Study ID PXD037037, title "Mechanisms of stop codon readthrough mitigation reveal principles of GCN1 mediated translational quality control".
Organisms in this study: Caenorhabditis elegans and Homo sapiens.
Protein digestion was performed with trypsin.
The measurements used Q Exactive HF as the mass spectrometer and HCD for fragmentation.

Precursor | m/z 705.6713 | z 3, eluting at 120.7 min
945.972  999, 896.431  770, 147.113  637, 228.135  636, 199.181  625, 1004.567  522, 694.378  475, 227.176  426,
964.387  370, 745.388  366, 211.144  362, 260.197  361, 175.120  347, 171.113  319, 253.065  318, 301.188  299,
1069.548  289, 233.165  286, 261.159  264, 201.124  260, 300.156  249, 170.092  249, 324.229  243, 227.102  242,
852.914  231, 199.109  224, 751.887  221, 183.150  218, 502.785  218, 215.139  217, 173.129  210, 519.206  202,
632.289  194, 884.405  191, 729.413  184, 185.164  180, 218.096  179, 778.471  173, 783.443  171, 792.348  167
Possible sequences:
  NMDRQFN(deam)GM(ox)PEYELLIK (fair)
Precursor neutral mass: 2113.992 Da
What each peak is: y(1) = 147.113, a(2) = 218.096, y(2) = 260.197, y(8) 2+ = 502.785, internal PEYE = 519.206, internal PEYEL = 632.289, y(6) = 778.471, b(6) = 792.348, b(8) = 964.387, y(8) = 1004.567